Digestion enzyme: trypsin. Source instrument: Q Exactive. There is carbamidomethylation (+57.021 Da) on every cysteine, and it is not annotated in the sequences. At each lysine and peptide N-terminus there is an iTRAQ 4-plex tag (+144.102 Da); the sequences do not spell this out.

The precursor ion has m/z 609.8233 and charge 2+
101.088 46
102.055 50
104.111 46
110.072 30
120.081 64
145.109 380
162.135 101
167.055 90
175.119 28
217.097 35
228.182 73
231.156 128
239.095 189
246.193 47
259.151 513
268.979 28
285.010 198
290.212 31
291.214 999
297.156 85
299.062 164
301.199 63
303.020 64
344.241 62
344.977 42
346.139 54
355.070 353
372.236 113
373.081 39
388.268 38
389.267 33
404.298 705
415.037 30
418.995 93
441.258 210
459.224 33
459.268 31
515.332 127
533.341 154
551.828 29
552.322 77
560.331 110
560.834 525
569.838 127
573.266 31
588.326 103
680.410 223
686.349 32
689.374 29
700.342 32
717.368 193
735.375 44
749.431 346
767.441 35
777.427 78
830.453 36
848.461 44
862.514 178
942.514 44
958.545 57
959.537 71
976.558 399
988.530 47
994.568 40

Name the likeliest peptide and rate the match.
{"NLS[Phospho]FEIK": "99%"}

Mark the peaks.
y1 at 291.214 | y2 at 404.298 | prec-H3PO4^2+ at 560.834 | b1 at 259.151 | cleaved tag at 145.109 | y5-H3PO4 at 749.431 | y4 at 680.410 | b3-H3PO4 at 441.258 | b5-H3PO4 at 717.368 | y6-H3PO4 at 862.514 | y3 at 533.341 | a1 at 231.156 | y3-H2O at 515.332 | b2 at 372.236 | b4-H3PO4 at 588.326 | Imm-F at 120.081 | a2 at 344.241 | Imm-E at 102.055 | b6-H3PO4 at 830.453

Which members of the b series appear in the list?
b1 and b2.

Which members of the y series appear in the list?
y1, y2, y3 and y4.